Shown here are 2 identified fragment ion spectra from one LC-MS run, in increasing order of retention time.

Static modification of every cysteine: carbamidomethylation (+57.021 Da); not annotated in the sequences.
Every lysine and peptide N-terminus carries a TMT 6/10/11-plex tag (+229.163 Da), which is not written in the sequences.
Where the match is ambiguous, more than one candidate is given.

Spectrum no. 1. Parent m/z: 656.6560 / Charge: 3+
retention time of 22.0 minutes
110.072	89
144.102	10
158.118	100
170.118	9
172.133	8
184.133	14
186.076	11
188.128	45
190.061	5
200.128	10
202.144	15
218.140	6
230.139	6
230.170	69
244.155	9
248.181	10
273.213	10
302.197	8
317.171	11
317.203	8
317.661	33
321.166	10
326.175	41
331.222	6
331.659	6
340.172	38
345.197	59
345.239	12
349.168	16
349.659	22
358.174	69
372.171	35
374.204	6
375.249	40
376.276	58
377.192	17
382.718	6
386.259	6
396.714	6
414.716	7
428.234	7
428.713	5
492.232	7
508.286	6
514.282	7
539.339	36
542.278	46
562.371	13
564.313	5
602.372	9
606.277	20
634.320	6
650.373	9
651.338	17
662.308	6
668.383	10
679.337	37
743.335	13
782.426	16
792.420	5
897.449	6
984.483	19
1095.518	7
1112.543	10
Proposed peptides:
1. N[Deamidated]M[Oxidation]NHIQSDNEYK - 0.99
Monoisotopic mass: 1966.9460 Da | Precursor mass error: +0.1 ppm | Matched intensity: 45% | Backbone bonds with an ion: 11 of 11 | Organism: Mus musculus | Residues whose order the peaks leave open: none
Assignments:
110.072	89 immonium H
144.102	10 ?
158.118	100 ?
170.118	9 ?
172.133	8 ?
184.133	14 ?
186.076	11 ?
188.128	45 ?
190.061	5 ?
200.128	10 ?
202.144	15 ?
218.140	6 ?
230.139	6 ?
230.170	69 cleaved tag
244.155	9 ?
248.181	10 ?
273.213	10 ?
302.197	8 ?
317.171	11 ?
317.203	8 a1
317.661	33 ?
321.166	10 ?
326.175	41 ?
331.222	6 ?
331.659	6 ?
340.172	38 ?
345.197	59 b1
345.239	12 ?
349.168	16 ?
349.659	22 ?
358.174	69 ?
372.171	35 b4(2+)
374.204	6 ?
375.249	40 ?
376.276	58 y1
377.192	17 ?
382.718	6 ?
386.259	6 ?
396.714	6 ?
414.716	7 ?
428.234	7 b2-CH4SO
428.713	5 b5(2+)
492.232	7 b2
508.286	6 ?
514.282	7 ?
539.339	36 y2
542.278	46 b3-CH4SO
562.371	13 ?
564.313	5 ?
602.372	9 ?
606.277	20 b3
634.320	6 ?
650.373	9 y3-H2O
651.338	17 ?
662.308	6 ?
668.383	10 y3
679.337	37 b4-CH4SO
743.335	13 b4
782.426	16 y4
792.420	5 b5-CH4SO
897.449	6 y5
984.483	19 b6
1095.518	7 y7-NH3
1112.543	10 y7

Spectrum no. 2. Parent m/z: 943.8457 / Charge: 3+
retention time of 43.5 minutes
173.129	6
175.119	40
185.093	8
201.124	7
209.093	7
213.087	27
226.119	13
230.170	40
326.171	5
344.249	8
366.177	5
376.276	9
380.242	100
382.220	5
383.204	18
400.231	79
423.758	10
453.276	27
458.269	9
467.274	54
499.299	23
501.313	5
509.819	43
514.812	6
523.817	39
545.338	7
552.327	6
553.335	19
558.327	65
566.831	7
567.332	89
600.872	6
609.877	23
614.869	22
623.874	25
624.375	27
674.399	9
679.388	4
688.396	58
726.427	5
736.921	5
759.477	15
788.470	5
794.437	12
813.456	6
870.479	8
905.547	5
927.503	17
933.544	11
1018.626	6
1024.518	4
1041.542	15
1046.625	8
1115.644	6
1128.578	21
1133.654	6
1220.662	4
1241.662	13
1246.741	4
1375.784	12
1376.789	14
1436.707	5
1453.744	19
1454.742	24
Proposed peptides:
1. GKDSSISLEPDLSNGGSNIVPQR via the M+1 peak - 0.99
Monoisotopic mass: 2827.5081 Da | Matched intensity: 84% | Backbone bonds with an ion: 18 of 22 | Organism: Mus musculus | Residues whose order the peaks leave open: G1-D3, N18-I19, P21-Q22
Assignments:
173.129	6 int. SI-CO
175.119	40 y1
185.093	8 int. PD-CO
201.124	7 int. SI
209.093	7 ?
213.087	27 int. PD
226.119	13 int. PQ
230.170	40 cleaved tag
326.171	5 int. PDL
344.249	8 ?
366.177	5 ?
376.276	9 ?
380.242	100 b3(2+)
382.220	5 y3-H2O
383.204	18 y3-NH3
400.231	79 y3
423.758	10 b4(2+)
453.276	27 ?
458.269	9 b5-H2O(2+)
467.274	54 b5(2+)
499.299	23 y4
501.313	5 ?
509.819	43 ?
514.812	6 b6-H2O(2+)
523.817	39 b6(2+)
545.338	7 ?
552.327	6 ?
553.335	19 ?
558.327	65 b7-H2O(2+)
566.831	7 ?
567.332	89 b7(2+)
600.872	6 ?
609.877	23 ?
614.869	22 b8-H2O(2+)
623.874	25 b8(2+)
624.375	27 b8(2+) isotope
674.399	9 ?
679.388	4 b9-H2O(2+)
688.396	58 b9(2+)
726.427	5 y6
736.921	5 b10(2+)
759.477	15 b3
788.470	5 ?
794.437	12 b11(2+)
813.456	6 y7
870.479	8 y8
905.547	5 a5
927.503	17 y9
933.544	11 b5
1018.626	6 a6
1024.518	4 y10-NH3
1041.542	15 y10
1046.625	8 b6
1115.644	6 b7-H2O
1128.578	21 y11
1133.654	6 b7
1220.662	4 ?
1241.662	13 y12
1246.741	4 b8
1375.784	12 b9
1376.789	14 b9 isotope
1436.707	5 y14-NH3
1453.744	19 y14
1454.742	24 y14 isotope

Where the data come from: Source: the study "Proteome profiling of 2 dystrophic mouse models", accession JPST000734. The sample derives from Mus musculus. Experimental condition: strain: C57BL/6 background; material: tibialis anterior muscle; health: mixed: healthy and Duchenne muscular dystrophy models; time: 80 weeks of age; multiplexed genotypes: wild type, mdx, mdx52 (3 mice each); fraction: IEF fraction 46. Enzyme used for proteolysis: trypsin. Acquired on Q Exactive with HCD.